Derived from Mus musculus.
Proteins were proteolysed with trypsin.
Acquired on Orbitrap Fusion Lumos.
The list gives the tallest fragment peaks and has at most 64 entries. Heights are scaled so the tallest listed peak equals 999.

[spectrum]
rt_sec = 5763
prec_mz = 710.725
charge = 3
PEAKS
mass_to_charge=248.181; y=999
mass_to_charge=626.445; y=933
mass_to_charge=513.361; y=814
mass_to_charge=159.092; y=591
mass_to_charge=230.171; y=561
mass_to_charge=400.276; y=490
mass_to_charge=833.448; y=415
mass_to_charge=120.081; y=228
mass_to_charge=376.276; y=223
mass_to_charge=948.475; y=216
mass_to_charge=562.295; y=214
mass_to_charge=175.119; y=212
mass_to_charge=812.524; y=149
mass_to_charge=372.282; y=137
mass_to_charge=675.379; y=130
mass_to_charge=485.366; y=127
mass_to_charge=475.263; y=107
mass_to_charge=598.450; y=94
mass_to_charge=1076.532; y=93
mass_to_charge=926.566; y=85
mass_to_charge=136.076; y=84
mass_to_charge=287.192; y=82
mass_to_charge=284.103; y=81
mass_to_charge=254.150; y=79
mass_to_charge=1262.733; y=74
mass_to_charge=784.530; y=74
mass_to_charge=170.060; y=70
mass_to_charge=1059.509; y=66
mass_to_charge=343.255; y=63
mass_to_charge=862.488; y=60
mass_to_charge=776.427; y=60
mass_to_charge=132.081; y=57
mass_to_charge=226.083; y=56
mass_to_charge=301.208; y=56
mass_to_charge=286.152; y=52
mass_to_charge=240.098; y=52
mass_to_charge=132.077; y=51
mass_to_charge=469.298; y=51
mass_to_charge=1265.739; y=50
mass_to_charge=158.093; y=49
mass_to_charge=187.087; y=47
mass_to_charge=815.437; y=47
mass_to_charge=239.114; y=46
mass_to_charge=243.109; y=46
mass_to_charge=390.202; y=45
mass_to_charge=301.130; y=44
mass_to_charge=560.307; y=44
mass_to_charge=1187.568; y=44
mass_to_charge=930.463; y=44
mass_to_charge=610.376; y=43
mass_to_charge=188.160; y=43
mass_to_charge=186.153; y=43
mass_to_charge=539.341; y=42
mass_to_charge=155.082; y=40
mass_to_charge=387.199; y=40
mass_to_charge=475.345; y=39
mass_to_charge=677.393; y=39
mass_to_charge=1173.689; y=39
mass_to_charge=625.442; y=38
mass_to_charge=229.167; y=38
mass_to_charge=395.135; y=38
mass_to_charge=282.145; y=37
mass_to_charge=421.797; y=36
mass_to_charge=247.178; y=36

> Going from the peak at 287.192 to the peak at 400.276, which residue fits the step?
Observed difference: 113.084. Matching residue: leucine or isoleucine (L/I). Residue mass: 113.084.

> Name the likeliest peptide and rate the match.
(tmt)-GLLLWNQQDGTLSATQR, almost certain

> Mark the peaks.
y(1) 175.12, y(4) 475.26, y(5) 562.30, y(6) 675.38, y(7) 776.43, y(8) 833.45, y(9) 948.48, y(10) 1076.53, b(1) 287.19, b(2) 400.28, b(3) 513.36, b(4) 626.45, b(5) 812.52, b(6) 926.57, y(1)-NH3 158.09, y(2)-NH3 286.15, y(3)-NH3 387.20, y(8)-H2O 815.44, y(9)-H2O 930.46, y(10)-NH3 1059.51, y(11)-NH3 1187.57, a(2) 372.28, a(3) 485.37, a(4) 598.45, a(5) 784.53, int(NQ) 243.11, int(WN) 301.13, immonium W 159.09, cleaved tag 230.17

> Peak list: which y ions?
y1, y4, y5, y6, y7, y8, y9 and y10.

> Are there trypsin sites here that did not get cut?
No site was missed.

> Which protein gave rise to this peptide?
ER membrane protein complex subunit 10 (Emc10, Q3TAS6), residues 72 to 88.